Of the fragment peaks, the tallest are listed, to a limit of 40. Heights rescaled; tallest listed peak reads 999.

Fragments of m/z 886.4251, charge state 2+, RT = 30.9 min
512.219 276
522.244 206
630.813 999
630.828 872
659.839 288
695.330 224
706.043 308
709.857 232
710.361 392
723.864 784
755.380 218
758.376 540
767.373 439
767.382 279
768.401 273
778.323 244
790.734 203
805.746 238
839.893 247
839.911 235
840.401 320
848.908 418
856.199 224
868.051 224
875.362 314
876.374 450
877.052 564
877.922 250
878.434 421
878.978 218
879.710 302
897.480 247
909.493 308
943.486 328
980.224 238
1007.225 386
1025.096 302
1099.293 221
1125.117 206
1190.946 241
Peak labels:
512.219: y4
630.813: b12++
723.864: b13++
758.376: b14-H2O++
767.373: b14++
778.323: y6
839.911: b15-H2O++
840.401: b15-NH3++
848.908: b15++
875.362: y7
877.922: prec-NH3++
897.480: b9
Matches: {"[+42.0106]-AAAVGRDTLPEHWSYG": 0.90}
Modifications: acetylation on the N-terminus; Theoretical neutral mass: 1770.8325 Da; Precursor error: +1.7 ppm; Explained intensity: 37%; Bonds covered: 6 of 15; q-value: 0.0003; Protein: Pleckstrin homology domain-containing family A member 7 (Plekha7, Q3UIL6); Position in protein: 2-17; Order not fixed by the main ion series: A1-L9, E11-H12

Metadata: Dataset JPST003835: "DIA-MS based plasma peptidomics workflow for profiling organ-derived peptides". This one is from Mus musculus. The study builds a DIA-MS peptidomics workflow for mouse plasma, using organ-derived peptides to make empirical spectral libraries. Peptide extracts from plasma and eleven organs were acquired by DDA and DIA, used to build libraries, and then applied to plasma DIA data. Conditions of this sample: material: kidney; extract: endogenous peptide extract. Proteolytic digestion was not part of the sample preparation. The instrument was timsTOF HT.